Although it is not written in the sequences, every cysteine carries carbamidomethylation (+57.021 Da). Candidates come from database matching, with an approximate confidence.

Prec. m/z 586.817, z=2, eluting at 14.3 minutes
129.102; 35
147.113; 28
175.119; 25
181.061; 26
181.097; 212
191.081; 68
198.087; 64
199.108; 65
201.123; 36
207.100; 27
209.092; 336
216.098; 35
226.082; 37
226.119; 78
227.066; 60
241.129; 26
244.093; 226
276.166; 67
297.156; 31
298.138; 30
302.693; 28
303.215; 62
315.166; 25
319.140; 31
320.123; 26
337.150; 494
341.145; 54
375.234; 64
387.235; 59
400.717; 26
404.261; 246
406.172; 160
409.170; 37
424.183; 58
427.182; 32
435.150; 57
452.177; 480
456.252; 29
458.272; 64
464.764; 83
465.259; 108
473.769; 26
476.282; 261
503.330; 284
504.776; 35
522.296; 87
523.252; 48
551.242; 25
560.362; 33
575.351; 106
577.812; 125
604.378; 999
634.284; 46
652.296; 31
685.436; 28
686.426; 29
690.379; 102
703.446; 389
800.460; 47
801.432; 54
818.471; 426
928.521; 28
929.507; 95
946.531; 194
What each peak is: 129.102 y(1)-H2O, 147.113 y(1), 199.108 a(2), 201.123 int VT, 209.092 b(2)-H2O, 216.098 int QD-CO, 226.119 int PQ, 244.093 int QD, 302.693 y(5)(2+), 303.215 y(2), 337.150 b(3)-H2O, 341.145 int PQD, 387.235 y(3)-NH3, 404.261 y(3), 452.177 b(4)-H2O, 458.272 int TVTR, 464.764 y(8)-H2O(2+), 465.259 y(8)-NH3(2+), 473.769 y(8)(2+), 503.330 y(4), 522.296 y(9)(2+), 551.242 b(5)-H2O, 577.812 precursor-H2O(2+), 604.378 y(5), 652.296 b(6)-H2O, 685.436 y(6)-H2O, 686.426 y(6)-NH3, 703.446 y(6), 800.460 y(7)-H2O, 818.471 y(7), 928.521 y(8)-H2O, 929.507 y(8)-NH3, 946.531 y(8)
ID: EPQDVTVTRK (prob. 99%)
Modifications: none
Molecular formula: C49H85N15O18
Precursor neutral mass: 1171.619 Da
Residues whose order the peaks leave open: none

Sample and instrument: Conditions of this sample: run type: standard. For these spectra the fragmentation method was HCD. The sample consists of synthetic peptides.